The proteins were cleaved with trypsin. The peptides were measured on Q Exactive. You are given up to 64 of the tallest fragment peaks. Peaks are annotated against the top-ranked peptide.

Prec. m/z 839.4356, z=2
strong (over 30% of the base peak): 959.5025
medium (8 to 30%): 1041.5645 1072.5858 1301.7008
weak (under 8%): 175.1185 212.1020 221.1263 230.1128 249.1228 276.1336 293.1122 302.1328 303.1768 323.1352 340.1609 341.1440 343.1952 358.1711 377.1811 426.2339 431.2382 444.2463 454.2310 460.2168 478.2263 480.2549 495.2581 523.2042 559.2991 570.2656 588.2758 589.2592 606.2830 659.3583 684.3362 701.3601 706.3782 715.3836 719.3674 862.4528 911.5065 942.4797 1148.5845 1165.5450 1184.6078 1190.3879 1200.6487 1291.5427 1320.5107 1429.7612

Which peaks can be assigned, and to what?
175.1185: y1 +R, 303.1768: y2 +Q, 431.2382: y3 +Q, 559.2991: y4 +Q, 715.3836: y6 +GV, 862.4528: y7 +F, 959.5025: y8 +P, 480.2549: y8^2+, 1072.5858: y9 +I, 1200.6487: y10 +Q, 1301.7008: y11 +T, 1429.7612: y12 +Q, 249.1228: b2 +TF, 377.1811: b3 +Q, 478.2263: b4 +T, 606.2830: b5 +Q, 719.3674: b6 +I, 942.4797: y8-NH3, 706.3782: y12-H2O^2+, 460.2168: b4-H2O, 588.2758: b5-H2O, 589.2592: b5-NH3, 701.3601: b6-H2O, 221.1263: a2, 212.1020: internal QT-H2O, 230.1128: internal QT, 276.1336: internal FQ, 340.1609: internal QTQ-H2O, 343.1952: internal TQI, 358.1711: internal QTQ

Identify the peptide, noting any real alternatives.
TFQTQIPFGVQQQR, 99%

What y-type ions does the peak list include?
y1, y2, y3, y4, y6, y7, y8, y9, y10, y11 and y12.

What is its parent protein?
Protein ESSENTIAL FOR POTEXVIRUS ACCUMULATION 1 (EXA1, Q9FMM3), residues 791 to 804; the same sequence is also encoded elsewhere (other genes: 4).

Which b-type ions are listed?
b2, b3, b4, b5 and b6.

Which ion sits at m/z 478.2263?
The signal at m/z 478.2263 is annotated b4: the first 4 residues (TFQT), charge 1+.